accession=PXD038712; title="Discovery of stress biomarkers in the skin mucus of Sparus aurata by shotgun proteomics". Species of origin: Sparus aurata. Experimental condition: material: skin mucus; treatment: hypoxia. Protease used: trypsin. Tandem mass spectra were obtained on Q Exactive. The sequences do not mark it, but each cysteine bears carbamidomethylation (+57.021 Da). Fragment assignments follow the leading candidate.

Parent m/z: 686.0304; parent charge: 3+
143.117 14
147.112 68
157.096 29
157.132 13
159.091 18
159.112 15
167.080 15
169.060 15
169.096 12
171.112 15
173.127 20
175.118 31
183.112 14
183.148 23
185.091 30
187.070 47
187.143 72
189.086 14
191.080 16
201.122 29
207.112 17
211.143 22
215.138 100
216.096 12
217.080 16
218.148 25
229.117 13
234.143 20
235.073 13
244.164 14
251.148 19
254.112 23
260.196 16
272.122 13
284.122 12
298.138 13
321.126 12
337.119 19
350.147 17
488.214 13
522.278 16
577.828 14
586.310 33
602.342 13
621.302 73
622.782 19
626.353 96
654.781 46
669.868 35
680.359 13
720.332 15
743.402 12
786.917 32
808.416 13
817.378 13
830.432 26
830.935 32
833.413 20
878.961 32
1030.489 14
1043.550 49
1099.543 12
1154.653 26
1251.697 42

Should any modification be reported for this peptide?
No, there is none to report.

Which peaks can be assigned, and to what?
147.11: y1; 260.20: y2; 1154.65: y10; 577.83: y10 2+; 1251.70: y11; 626.35: y11 2+; 669.87: y12 2+; 743.40: y13 2+; 786.92: y14 2+; 830.43: y15 2+; 878.96: y16 2+; 586.31: y16 3+; 187.07: b2; 169.06: b2-H2O; 254.11: internal-PSS-H2O; 272.12: internal-PSS; 830.94: y15 2+ M+1

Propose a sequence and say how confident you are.
EGLPSSFSPPSLERPQSLK
Chance of being right: 0.99